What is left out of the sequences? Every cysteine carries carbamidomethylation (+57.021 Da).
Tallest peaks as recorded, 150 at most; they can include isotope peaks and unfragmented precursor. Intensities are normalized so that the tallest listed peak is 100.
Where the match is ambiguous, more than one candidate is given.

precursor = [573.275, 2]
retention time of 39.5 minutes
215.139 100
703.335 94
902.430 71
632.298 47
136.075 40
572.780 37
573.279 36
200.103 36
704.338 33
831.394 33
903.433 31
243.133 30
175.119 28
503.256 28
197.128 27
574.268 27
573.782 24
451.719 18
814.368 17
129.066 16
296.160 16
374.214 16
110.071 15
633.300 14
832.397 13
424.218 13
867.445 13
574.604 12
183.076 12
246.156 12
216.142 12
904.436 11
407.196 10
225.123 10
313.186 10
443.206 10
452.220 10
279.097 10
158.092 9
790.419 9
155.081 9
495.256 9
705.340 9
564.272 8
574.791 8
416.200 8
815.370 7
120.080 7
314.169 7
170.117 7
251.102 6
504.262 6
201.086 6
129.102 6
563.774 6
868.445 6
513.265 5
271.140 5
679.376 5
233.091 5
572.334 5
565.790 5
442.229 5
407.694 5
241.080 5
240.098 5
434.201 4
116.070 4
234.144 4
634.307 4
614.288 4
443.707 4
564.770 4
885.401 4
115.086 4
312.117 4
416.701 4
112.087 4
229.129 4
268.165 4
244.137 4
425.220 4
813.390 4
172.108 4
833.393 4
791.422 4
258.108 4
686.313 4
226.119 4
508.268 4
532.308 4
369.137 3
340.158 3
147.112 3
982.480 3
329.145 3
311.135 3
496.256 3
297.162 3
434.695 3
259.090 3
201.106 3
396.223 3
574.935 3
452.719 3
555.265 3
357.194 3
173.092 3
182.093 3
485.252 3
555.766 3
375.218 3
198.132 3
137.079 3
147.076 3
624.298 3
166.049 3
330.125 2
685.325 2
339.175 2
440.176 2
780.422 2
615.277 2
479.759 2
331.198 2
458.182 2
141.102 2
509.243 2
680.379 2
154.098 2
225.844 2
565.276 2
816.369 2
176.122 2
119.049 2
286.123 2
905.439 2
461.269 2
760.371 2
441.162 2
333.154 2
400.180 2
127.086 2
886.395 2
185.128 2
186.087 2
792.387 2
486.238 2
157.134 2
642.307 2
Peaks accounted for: 147.112 y1 +K, 234.144 y2 +S, 461.269 y4 +NI, 532.308 y5 +A, 679.376 y6 +F, 780.422 y7 +T, 982.480 y9 +DS, 279.097 b2 +YD, 129.102 y1-18, 251.102 a2, 564.272 prec-18(2+), 573.279 prec(2+), 120.080 Imm-F, 136.075 Imm-Y, 137.079 Imm-Y+i, 564.770 prec-18(2+)+i, 565.276 prec-18(2+)+2i, 573.782 prec(2+)+i, 680.379 y6+i
Rank 1: YDSTFANISK
Conf.: 90%
Monoisotopic mass: 1144.5401 Da | Matched intensity: 12% | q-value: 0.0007 | Taxon: Homo sapiens | Measured neutral mass: 1144.535 Da | Peptide ends: one end was not made by the enzyme | Order not fixed by the main ion series: N7-I8

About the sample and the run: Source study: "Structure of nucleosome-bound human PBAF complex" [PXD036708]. The sample under study is from Homo sapiens. The sample: strain: Expi293F; material: purified recombinant PBAF complex bound to acetylated nucleosome; treatment: DSS cross-linking with ADP-BeF3. Digest: trypsin. Instrument and fragmentation method: Q Exactive, HCD.